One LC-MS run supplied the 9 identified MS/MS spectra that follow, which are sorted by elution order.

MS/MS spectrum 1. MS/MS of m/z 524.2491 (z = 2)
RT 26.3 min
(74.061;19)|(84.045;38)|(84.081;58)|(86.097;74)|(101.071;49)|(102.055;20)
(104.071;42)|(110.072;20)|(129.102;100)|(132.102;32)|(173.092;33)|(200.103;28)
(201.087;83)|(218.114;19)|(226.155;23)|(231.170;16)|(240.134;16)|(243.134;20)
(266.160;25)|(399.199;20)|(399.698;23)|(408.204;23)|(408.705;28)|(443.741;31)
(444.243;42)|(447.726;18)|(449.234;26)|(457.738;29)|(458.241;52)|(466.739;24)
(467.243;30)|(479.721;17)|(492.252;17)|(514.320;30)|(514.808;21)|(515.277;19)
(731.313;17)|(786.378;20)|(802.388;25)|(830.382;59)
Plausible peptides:
#1 M[Oxidation]ENRPSVQA, probability 0.90
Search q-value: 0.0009; Residues the ladder does not order: M1-S6
Identified fragments:
y2-NH3+	201.087
b7+	830.382
immonium Q	101.071
immonium E-H2O	84.045
y2-H2O+	200.103
a7+	802.388
immonium E	102.055
y2+	218.114
b6+	731.313
parent-CH4SO++	492.252
b8++	479.721

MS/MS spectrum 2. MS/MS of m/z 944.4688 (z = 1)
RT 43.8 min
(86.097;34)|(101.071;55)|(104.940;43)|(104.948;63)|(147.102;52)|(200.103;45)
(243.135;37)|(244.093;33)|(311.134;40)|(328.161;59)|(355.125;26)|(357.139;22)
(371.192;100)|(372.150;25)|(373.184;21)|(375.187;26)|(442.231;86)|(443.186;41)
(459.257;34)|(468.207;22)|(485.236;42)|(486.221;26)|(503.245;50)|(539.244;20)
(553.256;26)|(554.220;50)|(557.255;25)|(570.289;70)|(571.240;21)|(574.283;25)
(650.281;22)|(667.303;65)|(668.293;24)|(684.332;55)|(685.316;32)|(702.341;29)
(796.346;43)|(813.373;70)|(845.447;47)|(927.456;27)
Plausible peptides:
#1 LEQAQNEL, probability 0.99
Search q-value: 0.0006; Residues the ladder does not order: L1-E2
Identified fragments:
b3+	371.192
b4+	442.231
b7+	813.373
b5+	570.289
b6-NH3+	667.303
int. QAQ	328.161
immonium Q	101.071
b6+	684.332
y4+	503.245
int. QA	200.103
b7-NH3+	796.346
y4-H2O+	485.236
int. AQNE	443.186
b2+	243.135
immonium L/I	86.097
int. NE	244.093
y6-NH3+	685.316
y6+	702.341
b5-NH3+	553.256
y3+	375.187
y4-NH3+	486.221
int. QNE	372.150
y5+	574.283
y5-NH3+	557.255

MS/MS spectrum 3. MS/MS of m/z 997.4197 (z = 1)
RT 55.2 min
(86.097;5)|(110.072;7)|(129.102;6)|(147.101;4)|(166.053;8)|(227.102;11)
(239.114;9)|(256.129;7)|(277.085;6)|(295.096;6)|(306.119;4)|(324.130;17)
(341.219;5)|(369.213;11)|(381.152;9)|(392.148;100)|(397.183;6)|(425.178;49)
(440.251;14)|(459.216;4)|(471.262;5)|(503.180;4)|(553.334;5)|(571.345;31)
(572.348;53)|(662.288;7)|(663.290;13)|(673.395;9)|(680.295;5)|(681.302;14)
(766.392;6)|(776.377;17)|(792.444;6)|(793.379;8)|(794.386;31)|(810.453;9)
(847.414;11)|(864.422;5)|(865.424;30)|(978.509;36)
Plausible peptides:
#1 FESLEPEM[Oxidation], probability 0.90
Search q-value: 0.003; Residues the ladder does not order: F1-E5
Identified fragments:
y3+	392.148
y1+	166.053
y2+	295.096
y2-H2O+	277.085
immonium L/I	86.097
y4-H2O+	503.180
b4-H2O+	459.216

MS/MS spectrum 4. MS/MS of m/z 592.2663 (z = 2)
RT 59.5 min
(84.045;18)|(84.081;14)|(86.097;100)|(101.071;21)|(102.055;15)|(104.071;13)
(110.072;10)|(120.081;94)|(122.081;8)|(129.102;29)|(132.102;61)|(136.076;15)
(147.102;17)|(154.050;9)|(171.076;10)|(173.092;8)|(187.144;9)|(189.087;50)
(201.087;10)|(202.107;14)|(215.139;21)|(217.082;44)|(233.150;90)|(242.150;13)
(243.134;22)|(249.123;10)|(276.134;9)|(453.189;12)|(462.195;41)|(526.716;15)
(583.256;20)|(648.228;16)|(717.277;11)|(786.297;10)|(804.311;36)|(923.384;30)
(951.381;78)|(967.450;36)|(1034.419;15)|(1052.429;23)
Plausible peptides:
#1 SEDDRNSFTL, probability 0.99
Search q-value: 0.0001; Residues the ladder does not order: S1-E2, D3-N6
Identified fragments:
immonium L/I	86.097
immonium F	120.081
y2+	233.150
b8+	951.381
y1+	132.102
a2+	189.087
b2+	217.082
y8+	967.450
b7+	804.311
a8+	923.384
b9+	1052.429
y2-H2O+	215.139
parent-H2O++	583.256
immonium E-H2O	84.045
b9++	526.716
immonium E	102.055
b9-H2O+	1034.419
b6+	717.277
int. FT	249.123
b7-H2O+	786.297

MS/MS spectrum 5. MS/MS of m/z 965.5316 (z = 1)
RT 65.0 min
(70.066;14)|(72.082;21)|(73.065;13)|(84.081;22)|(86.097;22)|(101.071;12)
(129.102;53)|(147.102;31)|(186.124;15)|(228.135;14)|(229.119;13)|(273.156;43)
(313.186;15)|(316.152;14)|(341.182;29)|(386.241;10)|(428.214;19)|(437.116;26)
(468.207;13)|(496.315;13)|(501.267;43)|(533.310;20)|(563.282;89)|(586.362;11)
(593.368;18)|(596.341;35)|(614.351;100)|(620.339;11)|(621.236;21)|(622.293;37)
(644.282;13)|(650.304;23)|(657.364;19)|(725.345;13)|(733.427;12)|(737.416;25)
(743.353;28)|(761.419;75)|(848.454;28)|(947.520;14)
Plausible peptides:
#1 VESGKLFSV, probability 0.99
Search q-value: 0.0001; Residues the ladder does not order: V1-E2
Identified fragments:
b6+	614.351
b7+	761.419
b5+	501.267
int. SGK	273.156
b6-H2O+	596.341
b8+	848.454
y7+	737.416
immonium K-NH3	84.081
immonium L/I	86.097
immonium V	72.082
y5+	593.368
parent-H2O+	947.520
b3+	316.152
b2+	229.119
a7+	733.427
int. SGKL	386.241

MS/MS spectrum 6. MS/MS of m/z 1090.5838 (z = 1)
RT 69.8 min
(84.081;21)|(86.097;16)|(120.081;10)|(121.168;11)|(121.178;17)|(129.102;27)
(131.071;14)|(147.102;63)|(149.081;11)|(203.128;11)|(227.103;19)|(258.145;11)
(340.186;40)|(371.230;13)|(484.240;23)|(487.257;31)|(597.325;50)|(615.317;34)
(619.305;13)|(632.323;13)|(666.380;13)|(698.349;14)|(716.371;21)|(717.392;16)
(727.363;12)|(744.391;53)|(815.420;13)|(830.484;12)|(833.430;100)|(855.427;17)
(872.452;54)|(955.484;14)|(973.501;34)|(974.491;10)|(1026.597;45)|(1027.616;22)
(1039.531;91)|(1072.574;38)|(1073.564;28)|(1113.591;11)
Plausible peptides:
#1 KEPELFQTV, probability 0.99
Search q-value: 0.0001; Residues the ladder does not order: K1-E2, P3-E4
Identified fragments:
b7+	872.452
b6+	744.391
b5+	597.325
int. PEL	340.186
parent-H2O+	1072.574
int. PELFQ	615.317
b8+	973.501
int. PELF	487.257
b4+	484.240
immonium K-NH3	84.081
int. EP	227.103
b7-NH3+	855.427
immonium L/I	86.097
b8-H2O+	955.484
b6-NH3+	727.363
b2+	258.145
immonium F	120.081

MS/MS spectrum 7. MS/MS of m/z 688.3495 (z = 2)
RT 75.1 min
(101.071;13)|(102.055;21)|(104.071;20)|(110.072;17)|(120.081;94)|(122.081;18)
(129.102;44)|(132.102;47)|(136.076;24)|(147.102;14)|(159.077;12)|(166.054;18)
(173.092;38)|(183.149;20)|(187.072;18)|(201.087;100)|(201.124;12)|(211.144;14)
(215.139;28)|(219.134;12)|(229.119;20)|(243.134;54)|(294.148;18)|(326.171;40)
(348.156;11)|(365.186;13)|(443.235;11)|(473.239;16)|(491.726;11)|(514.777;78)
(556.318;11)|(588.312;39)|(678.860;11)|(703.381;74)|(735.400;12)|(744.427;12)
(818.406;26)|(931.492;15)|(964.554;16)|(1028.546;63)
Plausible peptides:
#1 AEFPLDPQLAKM[Oxidation], probability 0.99
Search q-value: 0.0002; Residues the ladder does not order: A1-E2, P7-L9
Identified fragments:
b2+	201.087
immonium F	120.081
y9++	514.777
y6+	703.381
y9+	1028.546
int. PLD	326.171
y10++	588.312
a2+	173.092
y7+	818.406
immonium E	102.055
int. PL-CO	183.149
int. LD	229.119
y1+	166.054
y2+	294.148
int. FPLD	473.239
y8+	931.492
int. PL	211.144
y3+	365.186
immonium Q	101.071
int. LD-CO	201.124
b3+	348.156

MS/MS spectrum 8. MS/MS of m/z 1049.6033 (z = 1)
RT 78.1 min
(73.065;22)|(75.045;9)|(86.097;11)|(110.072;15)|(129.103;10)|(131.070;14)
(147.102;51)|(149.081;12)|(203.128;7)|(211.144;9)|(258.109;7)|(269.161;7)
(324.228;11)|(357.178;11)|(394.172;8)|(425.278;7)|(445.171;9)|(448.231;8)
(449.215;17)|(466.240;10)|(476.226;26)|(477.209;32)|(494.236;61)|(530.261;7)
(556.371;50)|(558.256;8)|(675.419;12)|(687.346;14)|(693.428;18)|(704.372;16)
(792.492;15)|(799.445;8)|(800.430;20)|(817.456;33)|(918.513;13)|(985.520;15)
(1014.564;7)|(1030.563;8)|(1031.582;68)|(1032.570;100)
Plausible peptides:
#1 QEVHPLLTL, probability 0.99
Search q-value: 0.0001; Residues the ladder does not order: Q1-E2, P5-L6
Identified fragments:
parent-NH3+	1032.570
parent-H2O+	1031.582
b4+	494.236
y5+	556.371
b7+	817.456
b4-NH3+	477.209
b4-H2O+	476.226
b7-NH3+	800.430
y6+	693.428
b6+	704.372
immonium H	110.072
y7+	792.492
b6-NH3+	687.346
b8+	918.513
y6-H2O+	675.419
int. PLL	324.228
immonium L/I	86.097
b3+	357.178
a4+	466.240
int. PL	211.144
b7-H2O+	799.445
int. PLLT	425.278
b2+	258.109

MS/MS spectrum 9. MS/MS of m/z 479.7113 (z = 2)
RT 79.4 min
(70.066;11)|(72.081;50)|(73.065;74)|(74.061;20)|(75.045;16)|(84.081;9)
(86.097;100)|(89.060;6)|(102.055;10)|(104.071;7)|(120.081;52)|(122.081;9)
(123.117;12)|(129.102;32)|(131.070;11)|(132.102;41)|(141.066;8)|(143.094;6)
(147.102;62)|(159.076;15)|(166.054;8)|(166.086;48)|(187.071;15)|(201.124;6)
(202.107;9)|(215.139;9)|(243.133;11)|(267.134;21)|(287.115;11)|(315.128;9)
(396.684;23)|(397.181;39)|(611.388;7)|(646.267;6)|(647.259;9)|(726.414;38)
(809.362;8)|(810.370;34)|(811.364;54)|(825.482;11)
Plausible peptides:
#1 GEFDGSVTF, probability 0.90
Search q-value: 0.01; Residues the ladder does not order: G1-E2, F3-V7
Identified fragments:
immonium F	120.081
immonium V	72.081
y1+	166.086
y2+	267.134
immonium T	74.061
a2+	159.076
b2+	187.071
immonium E	102.055

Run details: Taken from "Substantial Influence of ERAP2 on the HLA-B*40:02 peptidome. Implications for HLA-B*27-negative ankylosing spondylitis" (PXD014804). Organism: Homo sapiens. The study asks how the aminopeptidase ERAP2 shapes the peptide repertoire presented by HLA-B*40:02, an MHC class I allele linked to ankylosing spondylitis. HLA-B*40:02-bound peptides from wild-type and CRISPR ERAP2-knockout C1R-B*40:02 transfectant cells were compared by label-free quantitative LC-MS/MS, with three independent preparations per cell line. The sample: strain: HMy2.C1R transfected with HLA-B*40:02; material: B lymphoblastoid cells; extract: HLA class I-bound peptides (W6/32 immunoaffinity, acid elution). Sample preparation did not include digestion with a protease. Spectra were recorded on Q Exactive using HCD fragmentation.